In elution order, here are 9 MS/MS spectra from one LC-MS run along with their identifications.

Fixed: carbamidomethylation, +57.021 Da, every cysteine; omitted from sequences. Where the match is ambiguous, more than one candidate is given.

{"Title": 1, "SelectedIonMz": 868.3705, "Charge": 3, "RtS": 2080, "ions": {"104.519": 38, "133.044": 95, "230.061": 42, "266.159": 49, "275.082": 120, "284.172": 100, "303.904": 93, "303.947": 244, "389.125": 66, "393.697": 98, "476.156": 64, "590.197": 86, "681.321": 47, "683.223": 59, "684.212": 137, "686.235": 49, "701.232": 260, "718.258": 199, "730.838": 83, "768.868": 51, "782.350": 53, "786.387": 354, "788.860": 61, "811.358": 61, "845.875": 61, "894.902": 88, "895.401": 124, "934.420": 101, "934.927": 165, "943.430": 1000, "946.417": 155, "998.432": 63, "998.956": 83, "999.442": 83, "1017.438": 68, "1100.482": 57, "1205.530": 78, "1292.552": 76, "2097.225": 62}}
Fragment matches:
284.172	y2 +HK
786.387	y7
393.697	y7++
946.417	y8 +C
1205.530	y11 +STA
1292.552	y12 +S
730.838	y14++ +PA
894.902	y18++
943.430	y19++ +P
275.082	b2 +CN
389.125	b3 +N
476.156	b4 +S
590.197	b5 +N
718.258	b6 +Q
266.159	y2-H2O
1100.482	y10-H2O
934.420	y19-H2O++
934.927	y19-NH3++
998.956	y20-NH3++
701.232	b6-NH3
133.044	a1
895.401	y18++ iso1
Proposed sequence: CNNSNQPPSSGPASSTACPGNAYHK, 0.99
Cleavages seen: 12 of 24; Organism: Mus musculus; Residues the ladder does not order: C1-N2, P8-G11, P12-A13, S15-A17, P19-Y23, H24-K25

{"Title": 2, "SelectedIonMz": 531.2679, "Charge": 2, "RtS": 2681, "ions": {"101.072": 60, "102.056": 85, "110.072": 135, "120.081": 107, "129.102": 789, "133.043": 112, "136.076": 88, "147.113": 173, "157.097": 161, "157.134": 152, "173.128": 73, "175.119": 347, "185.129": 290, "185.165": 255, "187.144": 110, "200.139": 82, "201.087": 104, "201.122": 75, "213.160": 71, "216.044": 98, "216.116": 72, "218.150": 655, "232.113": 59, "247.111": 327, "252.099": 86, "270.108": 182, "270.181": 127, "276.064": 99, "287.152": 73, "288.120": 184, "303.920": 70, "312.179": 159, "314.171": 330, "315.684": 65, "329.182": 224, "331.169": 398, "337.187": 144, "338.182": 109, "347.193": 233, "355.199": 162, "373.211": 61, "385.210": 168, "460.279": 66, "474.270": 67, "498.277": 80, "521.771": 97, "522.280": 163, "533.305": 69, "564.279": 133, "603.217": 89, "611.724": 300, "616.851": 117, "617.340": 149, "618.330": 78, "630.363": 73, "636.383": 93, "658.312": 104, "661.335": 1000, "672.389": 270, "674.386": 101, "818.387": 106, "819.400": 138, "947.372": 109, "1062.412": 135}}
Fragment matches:
175.119	y1 +R
338.182	y2 +Y
564.279	y4 +PE
661.335	y5 +P
331.169	y5++
288.120	b3 +EGT
270.108	b3-H2O
102.056	a1
136.076	imm. Y
Proposed sequence: EGTIPPEYR, 0.99
Cleavages seen: 5 of 8; Organism: Mus musculus; Residues the ladder does not order: E1-T3, P6-E7

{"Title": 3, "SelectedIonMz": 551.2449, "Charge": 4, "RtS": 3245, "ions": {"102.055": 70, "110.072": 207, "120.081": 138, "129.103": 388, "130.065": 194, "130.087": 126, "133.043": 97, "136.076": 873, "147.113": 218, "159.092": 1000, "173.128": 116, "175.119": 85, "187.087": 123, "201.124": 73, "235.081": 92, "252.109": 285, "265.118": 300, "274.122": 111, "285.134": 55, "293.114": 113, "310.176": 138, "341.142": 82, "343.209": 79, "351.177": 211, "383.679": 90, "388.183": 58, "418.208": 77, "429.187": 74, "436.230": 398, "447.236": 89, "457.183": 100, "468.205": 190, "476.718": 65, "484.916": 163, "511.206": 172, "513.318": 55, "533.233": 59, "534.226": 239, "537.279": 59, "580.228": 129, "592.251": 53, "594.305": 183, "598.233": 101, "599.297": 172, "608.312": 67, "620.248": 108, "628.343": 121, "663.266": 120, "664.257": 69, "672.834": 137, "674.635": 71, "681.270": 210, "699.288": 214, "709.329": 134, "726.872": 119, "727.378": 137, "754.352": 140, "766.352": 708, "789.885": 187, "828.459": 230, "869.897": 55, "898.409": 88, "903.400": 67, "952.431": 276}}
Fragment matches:
147.113	y1 +K
599.297	y10++
672.834	y11++ +F
789.885	y13++ +AY
869.897	y14++ +C
898.409	y15++ +G
293.114	b2 +YE
129.103	y1-H2O
130.087	y1-NH3
201.124	y2-NH3
265.118	a2
102.055	imm. E
110.072	imm. H
120.081	imm. F
133.043	imm. C(cam)
136.076	imm. Y
Proposed sequence: YENGCAYFHEEEREGLAK, 0.90
Cleavages seen: 7 of 17; Organism: Mus musculus; Residues the ladder does not order: Y1-E2, A6-Y7, H9-A17
Probable second peptide in the scan: NHVCSTWGDFHYK/3 at m/z 550.91, with b2 252.109, y2 310.176, b3 351.177, y3 447.236, b4 511.206, y4 594.305, b6 699.288, y5 709.329, y6 766.352, y7 952.431

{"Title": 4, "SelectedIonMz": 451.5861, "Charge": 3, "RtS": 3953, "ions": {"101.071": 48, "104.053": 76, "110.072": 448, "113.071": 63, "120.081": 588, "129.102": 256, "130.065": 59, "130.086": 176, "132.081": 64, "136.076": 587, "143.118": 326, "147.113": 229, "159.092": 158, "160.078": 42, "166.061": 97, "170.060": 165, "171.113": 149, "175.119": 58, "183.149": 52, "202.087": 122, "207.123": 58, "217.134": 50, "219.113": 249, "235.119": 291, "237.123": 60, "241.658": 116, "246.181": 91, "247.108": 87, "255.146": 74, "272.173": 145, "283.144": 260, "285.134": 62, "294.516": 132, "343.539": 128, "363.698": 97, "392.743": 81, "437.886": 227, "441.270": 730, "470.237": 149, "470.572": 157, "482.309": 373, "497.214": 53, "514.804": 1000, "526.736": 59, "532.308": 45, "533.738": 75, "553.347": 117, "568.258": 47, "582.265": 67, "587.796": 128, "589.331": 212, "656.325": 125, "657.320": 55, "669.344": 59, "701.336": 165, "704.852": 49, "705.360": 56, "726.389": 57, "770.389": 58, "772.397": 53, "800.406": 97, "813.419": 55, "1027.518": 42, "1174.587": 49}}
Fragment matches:
175.119	y1 +R
272.173	y2 +P
482.309	y4 +PL
241.658	y4++
553.347	y5 +A
701.336	b6
800.406	b7 +V
255.146	y2-NH3
159.092	imm. W
Proposed sequence: ADRWTAVAPLPR, 0.90
Cleavages seen: 5 of 11; Organism: Mus musculus; Residues the ladder does not order: A1-A6, P9-L10

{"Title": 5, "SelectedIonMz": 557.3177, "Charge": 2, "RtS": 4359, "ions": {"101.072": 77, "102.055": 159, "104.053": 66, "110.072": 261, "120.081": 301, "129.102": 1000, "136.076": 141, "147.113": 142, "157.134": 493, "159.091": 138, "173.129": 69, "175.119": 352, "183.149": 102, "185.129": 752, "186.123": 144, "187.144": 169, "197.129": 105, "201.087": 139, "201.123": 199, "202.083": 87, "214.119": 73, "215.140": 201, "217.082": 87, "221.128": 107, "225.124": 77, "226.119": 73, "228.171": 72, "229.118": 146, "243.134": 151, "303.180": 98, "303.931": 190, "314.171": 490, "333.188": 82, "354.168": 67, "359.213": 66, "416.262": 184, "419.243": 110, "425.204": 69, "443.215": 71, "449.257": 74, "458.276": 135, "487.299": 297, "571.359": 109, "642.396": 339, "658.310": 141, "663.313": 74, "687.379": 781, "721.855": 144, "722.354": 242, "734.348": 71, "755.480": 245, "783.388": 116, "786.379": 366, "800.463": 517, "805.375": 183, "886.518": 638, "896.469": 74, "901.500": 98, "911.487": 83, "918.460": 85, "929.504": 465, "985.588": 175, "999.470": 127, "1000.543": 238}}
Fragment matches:
175.119	y1 +R
303.180	y2 +Q
416.262	y3 +L
487.299	y4 +A
687.379	y6 +EA
800.463	y7 +L
929.504	y8 +E
1000.543	y9 +A
185.129	b2 +LA
314.171	b3 +E
911.487	y8-H2O
157.134	a2
443.215	AELE internal
101.072	imm. Q
102.055	imm. E
Proposed sequence: LAELEAALQR, 0.99
Cleavages seen: 8 of 9; Organism: Mus musculus; Residues the ladder does not order: E5-A6

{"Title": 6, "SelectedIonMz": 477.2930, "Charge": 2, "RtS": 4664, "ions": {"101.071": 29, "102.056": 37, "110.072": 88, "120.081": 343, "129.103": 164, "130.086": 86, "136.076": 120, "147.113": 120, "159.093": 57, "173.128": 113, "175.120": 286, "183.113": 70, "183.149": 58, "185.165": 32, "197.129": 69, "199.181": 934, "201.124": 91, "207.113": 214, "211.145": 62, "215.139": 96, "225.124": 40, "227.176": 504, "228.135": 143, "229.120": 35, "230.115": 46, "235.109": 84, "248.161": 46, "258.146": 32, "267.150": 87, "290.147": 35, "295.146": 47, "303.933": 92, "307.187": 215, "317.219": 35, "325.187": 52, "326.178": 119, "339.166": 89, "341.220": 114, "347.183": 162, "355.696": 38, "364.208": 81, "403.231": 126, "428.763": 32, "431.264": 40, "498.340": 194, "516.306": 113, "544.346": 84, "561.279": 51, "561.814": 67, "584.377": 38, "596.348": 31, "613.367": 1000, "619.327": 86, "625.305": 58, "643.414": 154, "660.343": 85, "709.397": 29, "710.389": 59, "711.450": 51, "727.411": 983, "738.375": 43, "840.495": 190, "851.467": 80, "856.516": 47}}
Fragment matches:
175.120	y1 +R
290.147	y2 +D
403.231	y3 +L
613.367	y5 +PL
307.187	y5++
727.411	y6 +N
364.208	y6++
840.495	y7 +L
227.176	b2 +IL
341.220	b3 +N
596.348	y5-NH3
709.397	y6-H2O
710.389	y6-NH3
355.696	y6-NH3++
199.181	a2
183.149	PL-CO internal
201.124	LD-CO internal
211.145	PL internal
228.135	LN internal
229.120	LD internal
325.187	LNP internal
Proposed sequence: ILNPLLDR, 0.99
Cleavages seen: 6 of 7; Organism: Mus musculus; Residues the ladder does not order: P4-L5

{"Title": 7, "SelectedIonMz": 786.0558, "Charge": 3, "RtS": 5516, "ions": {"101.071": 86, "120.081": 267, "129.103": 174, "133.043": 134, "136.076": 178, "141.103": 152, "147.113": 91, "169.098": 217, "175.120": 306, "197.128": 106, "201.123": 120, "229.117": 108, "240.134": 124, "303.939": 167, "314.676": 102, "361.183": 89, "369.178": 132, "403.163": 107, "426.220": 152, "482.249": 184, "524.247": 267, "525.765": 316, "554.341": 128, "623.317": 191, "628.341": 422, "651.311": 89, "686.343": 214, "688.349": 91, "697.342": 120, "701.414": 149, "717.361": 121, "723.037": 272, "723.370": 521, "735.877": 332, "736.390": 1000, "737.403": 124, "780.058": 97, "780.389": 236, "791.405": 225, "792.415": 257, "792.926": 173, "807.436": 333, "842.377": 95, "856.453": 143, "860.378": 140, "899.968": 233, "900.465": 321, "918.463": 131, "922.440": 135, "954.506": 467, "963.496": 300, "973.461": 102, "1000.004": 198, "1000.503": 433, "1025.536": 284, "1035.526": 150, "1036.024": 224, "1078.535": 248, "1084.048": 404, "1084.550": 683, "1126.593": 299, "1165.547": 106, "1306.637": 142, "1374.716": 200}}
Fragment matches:
175.120	y1 +R
651.311	y5
525.765	y9++
1165.547	y10 +D
554.341	b6
701.414	b7 +F
963.496	b9 +FD
1078.535	b10 +D
1306.637	b12 +LD
697.342	b13++ +S
973.461	b18-H2O++
780.058	parent-H2O+++
780.389	parent-NH3+++
120.081	imm. F
Proposed sequence: RGIGGIFFDDLDSPSKEEAFR, 0.90
Cleavages seen: 9 of 20; Organism: Mus musculus; Residues the ladder does not order: R1-I6, F8-D9, P14-K16, E17-F20

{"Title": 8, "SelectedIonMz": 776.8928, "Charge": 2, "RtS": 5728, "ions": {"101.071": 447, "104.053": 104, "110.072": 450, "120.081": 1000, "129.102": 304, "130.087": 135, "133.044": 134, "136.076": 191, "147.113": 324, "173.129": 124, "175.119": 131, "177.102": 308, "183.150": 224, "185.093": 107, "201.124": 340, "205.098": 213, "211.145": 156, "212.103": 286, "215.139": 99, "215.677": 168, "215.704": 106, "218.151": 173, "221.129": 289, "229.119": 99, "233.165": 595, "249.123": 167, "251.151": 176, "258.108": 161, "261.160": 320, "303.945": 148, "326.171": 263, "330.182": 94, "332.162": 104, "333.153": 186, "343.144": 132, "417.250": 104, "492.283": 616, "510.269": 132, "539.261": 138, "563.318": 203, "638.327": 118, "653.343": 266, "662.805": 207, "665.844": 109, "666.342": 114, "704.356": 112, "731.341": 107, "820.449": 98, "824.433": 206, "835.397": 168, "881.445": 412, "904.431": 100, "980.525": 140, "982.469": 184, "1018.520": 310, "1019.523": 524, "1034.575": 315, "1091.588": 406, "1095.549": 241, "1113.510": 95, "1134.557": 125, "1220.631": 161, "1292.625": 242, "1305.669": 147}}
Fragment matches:
147.113	y1 +K
492.283	y4 +PTF
563.318	y5 +A
824.433	y7 +NF
1034.575	y9 +PL
1091.588	y10 +G
1220.631	y11 +E
205.098	b2 +GF
333.153	b3 +Q
129.102	y1-H2O
130.087	y1-NH3
665.844	y12-H2O++
666.342	y12-NH3++
177.102	a2
101.071	imm. Q
120.081	imm. F
Proposed sequence: GFQEGPLNFAPTFK, 0.99
Cleavages seen: 8 of 13; Organism: Mus musculus; Residues the ladder does not order: G1-F2, P6-L7, N8-F9, P11-F13
Probable second peptide in the scan: TFPLDVGSVVGYSGR/2 at m/z 777.40, with y1 175.119, b2 249.123, y5 539.261, y6 638.327, y9 881.445, y11 1095.549

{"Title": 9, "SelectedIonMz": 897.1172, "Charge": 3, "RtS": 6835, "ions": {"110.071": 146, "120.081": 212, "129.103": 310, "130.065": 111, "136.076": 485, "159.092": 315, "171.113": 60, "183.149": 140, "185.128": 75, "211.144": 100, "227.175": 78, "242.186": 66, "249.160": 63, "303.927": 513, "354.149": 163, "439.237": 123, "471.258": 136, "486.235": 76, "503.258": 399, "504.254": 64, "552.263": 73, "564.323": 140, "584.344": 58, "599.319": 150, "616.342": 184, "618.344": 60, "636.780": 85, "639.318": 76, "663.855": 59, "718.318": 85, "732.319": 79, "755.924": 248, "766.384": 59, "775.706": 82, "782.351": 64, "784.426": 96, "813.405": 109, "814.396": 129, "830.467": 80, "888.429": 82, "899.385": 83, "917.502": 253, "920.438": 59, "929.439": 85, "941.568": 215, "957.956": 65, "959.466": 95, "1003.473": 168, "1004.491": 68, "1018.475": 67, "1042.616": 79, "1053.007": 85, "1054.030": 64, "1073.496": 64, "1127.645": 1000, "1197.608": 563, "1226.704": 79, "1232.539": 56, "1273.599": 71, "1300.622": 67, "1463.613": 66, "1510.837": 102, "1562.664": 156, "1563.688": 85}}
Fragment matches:
503.258	y5
616.342	y6 +L
830.467	y8 +TL
917.502	y9 +S
1127.645	y11 +PL
564.323	y11++
1226.704	y12 +V
899.385	b8
1463.613	b13
732.319	b13++
1562.664	b14 +V
486.235	y5-NH3
599.319	y6-NH3
110.071	imm. H
136.076	imm. Y
159.092	imm. W
Proposed sequence: SCHTGLGWSAGWYVPLSTLLPSGSR, 0.90
Cleavages seen: 7 of 24; Organism: Mus musculus; Residues the ladder does not order: S1-W8, S9-Y13, P15-L16, T18-L19, P21-R25
Probable second peptide in the scan: GLLPEELTPLILETQK/2 at m/z 897.52, with b2 171.113, y5 618.344, y8 941.568, y9 1042.616, y13 1510.837

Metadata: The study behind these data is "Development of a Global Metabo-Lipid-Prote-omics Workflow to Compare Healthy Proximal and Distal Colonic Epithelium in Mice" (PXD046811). Sample from Mus musculus. The sample: genotype: wild type; health: healthy. The proteins were cleaved with trypsin. Spectra from Q Exactive HF-X, fragmentation method HCD.